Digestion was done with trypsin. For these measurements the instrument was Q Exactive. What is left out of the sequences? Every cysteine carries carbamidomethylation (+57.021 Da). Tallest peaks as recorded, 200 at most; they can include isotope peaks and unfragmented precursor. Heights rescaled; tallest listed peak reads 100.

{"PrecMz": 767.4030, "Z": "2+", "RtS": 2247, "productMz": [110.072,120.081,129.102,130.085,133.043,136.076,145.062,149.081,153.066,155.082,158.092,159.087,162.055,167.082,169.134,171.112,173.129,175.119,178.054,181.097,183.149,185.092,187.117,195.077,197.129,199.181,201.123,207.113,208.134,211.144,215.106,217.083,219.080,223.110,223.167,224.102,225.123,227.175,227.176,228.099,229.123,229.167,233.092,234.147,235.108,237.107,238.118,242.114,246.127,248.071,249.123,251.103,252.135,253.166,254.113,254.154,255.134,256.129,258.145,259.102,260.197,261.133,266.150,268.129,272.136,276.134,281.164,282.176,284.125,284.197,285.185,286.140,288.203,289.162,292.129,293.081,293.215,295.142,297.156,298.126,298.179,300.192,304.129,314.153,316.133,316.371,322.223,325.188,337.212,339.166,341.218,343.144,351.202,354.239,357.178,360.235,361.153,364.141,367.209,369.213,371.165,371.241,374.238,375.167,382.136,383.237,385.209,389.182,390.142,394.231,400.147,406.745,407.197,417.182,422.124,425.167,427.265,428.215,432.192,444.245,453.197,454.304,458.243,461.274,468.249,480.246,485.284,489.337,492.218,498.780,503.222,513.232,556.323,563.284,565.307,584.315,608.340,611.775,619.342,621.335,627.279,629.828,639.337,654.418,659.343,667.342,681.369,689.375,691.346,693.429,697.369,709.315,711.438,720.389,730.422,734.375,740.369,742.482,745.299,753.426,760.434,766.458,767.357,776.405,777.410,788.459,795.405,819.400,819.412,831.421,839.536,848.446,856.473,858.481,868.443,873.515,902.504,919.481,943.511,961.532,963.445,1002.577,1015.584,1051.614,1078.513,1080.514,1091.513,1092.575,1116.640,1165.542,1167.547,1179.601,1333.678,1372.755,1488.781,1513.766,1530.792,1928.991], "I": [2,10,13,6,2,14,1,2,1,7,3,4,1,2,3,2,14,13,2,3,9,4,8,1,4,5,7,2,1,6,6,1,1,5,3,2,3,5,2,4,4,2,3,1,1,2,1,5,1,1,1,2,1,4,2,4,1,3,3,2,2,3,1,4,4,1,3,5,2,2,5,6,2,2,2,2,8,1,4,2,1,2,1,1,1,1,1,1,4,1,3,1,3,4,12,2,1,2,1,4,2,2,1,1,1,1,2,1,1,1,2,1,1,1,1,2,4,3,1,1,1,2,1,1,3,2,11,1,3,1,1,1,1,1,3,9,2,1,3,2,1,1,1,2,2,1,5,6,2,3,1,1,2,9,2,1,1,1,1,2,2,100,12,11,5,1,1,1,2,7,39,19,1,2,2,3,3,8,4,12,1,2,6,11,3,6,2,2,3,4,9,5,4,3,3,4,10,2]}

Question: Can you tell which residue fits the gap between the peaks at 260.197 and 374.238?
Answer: With a residue mass of 114.043, asparagine (N) matches the gap of 114.041.

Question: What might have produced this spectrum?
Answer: SIGPSMLQTGTSNLK [high, 99%]

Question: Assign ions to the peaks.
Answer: 129.102 y1-H2O, 130.085 y1-NH3, 173.129 a2, 201.123 b2, 258.145 b3, 260.197 y2, 374.238 y3, 444.245 y4-NH3, 461.274 y4, 619.342 y6, 629.828 y12-H2O 2+, 667.342 y13 2+, 720.389 y7, 831.421 y8-NH3, 848.446 y8, 961.532 y9, 1092.575 y10, 1179.601 y11, 1333.678 y13

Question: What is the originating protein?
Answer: RRM domain-containing protein (LOC112279285, A0A2K1KVQ0, Physcomitrium patens), residues 597 to 611.